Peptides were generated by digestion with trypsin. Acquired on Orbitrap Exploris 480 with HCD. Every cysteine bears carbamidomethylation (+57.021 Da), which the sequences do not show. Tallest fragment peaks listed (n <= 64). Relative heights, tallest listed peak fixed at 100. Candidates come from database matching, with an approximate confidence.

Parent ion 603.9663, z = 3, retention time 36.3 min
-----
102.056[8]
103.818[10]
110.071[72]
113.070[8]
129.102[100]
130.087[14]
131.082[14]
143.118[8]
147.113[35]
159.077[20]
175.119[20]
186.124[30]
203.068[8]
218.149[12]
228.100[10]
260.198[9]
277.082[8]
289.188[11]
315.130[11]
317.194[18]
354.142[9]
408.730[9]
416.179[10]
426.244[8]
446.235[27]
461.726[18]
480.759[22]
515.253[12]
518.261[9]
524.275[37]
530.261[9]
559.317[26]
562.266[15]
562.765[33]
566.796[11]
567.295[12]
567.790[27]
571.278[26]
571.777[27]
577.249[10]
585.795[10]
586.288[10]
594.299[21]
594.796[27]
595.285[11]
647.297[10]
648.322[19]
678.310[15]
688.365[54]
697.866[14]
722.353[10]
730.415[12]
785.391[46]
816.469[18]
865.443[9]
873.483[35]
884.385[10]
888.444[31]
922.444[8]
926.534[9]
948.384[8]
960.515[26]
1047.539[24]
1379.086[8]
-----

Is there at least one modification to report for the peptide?
No reportable modification.

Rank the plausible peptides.
DDGKVYPLHGSASGHAAK - high, 99%

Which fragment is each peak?
129.102: y1-H2O | 110.071: Imm-H | 785.391: y9 | 147.113: y1 | 888.444: b8 | 648.322: y13 2+ | 461.726: y10 2+ | 678.310: b6 | 697.866: y14 2+ | 130.087: y1-NH3 | 515.253: b5 | 567.295: y12 2+ 13C | 218.149: y2 | 289.188: y3 | 566.796: y12 2+ | 416.179: b4 | 518.261: y11 2+ | 203.068: a2 | 922.444: y10 | 426.244: y4